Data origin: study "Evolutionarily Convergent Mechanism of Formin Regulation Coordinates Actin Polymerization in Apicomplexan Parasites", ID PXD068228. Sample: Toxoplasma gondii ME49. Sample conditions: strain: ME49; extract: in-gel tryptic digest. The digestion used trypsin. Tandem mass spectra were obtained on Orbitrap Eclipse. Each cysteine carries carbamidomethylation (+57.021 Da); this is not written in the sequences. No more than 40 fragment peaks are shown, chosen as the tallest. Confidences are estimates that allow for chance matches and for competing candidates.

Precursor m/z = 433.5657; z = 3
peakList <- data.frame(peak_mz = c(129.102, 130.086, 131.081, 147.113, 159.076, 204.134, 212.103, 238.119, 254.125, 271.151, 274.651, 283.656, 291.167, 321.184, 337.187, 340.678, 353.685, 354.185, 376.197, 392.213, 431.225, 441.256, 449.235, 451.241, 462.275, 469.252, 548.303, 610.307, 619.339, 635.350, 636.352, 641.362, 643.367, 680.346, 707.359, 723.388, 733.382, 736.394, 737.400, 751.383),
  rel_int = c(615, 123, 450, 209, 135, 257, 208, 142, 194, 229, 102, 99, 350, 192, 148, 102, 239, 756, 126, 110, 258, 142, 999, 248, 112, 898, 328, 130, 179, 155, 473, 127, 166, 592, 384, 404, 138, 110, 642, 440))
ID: NRPTPNAVGTSGK (confidence 99%)
Modified residues: none; Formula: C53H91N19O19; Monoisotopic mass: 1297.6739 Da; Precursor error: +1.1 ppm; Matched intensity: 68%; Cleavages seen: 10 of 12; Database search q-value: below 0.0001; Protein: Uncharacterized protein (TGME49_263320, A0A125YZ15); Residues: 98-110; Neutral mass: 1297.675 Da
Fragment annotation:
- y1-18, 129.102
- y1-17, 130.086
- internal-GT-28, 131.081
- y1, 147.113
- internal-GT, 159.076
- y2, 204.134
- internal-PN, 212.103
- b2-17, 254.125
- b2, 271.151
- y6(2+), 274.651
- b5(2+), 283.656
- y3, 291.167
- b6(2+), 340.678
- b7(2+), 376.197
- y4, 392.213
- y5-18, 431.225
- a4, 441.256
- y5, 449.235
- b4-18, 451.241
- b4, 469.252
- y6, 548.303
- y7, 619.339
- b6, 680.346
- a7, 723.388
- y8, 733.382
- b7, 751.383